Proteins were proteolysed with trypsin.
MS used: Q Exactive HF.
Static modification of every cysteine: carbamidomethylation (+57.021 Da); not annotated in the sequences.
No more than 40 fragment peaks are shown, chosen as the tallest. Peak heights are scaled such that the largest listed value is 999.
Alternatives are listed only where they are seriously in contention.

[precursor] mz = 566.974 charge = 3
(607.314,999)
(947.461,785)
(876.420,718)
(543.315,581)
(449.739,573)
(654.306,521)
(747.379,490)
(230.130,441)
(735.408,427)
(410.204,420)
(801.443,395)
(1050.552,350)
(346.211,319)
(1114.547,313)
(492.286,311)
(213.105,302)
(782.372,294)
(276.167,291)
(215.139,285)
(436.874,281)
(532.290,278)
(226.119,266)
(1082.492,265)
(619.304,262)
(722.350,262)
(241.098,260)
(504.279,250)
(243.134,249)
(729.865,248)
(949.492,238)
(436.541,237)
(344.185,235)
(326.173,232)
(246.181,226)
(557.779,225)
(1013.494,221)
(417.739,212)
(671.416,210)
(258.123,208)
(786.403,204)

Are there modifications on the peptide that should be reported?
Yes, the peptide carries oxidation on M12.

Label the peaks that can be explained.
246.181 → y2 +VK
492.286 → y4 +VM(+15.99)
607.314 → y5 +D
735.408 → y6 +K
449.739 → y7(2+) +Y
1013.494 → y8 +D
1114.547 → y9 +T
557.779 → y9(2+)
801.443 → b7
543.315 → y5-64
417.739 → y7-64(2+)
1050.552 → y9-64
326.173 → int(IET-18)
344.185 → int(IET)

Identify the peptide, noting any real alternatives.
1) KIETITDYKDVM(+15.99)VK (0.99)

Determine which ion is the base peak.
At m/z 607.314 the ion is y5, which denotes the last 5 residues (DVMVK), charge 1+.

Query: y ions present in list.
y2, y4, y5, y6, y7, y8 and y9.

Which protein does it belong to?
Basic juvenile hormone-suppressible protein 2-like (LOC113516016, A0A6J1WMG8), residues 595 to 608.